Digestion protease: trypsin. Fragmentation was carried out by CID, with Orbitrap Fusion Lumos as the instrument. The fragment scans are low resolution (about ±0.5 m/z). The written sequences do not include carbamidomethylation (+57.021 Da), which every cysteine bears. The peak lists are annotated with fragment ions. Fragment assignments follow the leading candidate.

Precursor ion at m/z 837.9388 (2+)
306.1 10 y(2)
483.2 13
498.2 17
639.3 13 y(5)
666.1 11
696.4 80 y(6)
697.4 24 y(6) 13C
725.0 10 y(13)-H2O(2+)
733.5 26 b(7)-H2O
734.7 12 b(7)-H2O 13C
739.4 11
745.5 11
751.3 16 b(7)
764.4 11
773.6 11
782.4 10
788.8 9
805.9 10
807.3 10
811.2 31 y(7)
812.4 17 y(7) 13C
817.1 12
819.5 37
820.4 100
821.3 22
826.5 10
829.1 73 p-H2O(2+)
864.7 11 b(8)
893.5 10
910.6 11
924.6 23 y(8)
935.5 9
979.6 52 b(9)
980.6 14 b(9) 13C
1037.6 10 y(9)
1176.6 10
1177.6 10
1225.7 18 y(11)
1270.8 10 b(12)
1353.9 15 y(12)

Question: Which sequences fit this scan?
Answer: {"AHLQSTLIDGPHVMR": 0.99}

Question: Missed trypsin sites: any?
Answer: Zero.

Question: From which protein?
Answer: Glucose-6-phosphate isomerase (pgi, A0A9X5R2Z1), residues 17 to 31.

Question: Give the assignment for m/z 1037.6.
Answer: m/z 1037.6 = y(9); the last 9 residues (LIDGPHVMR), charge 1+.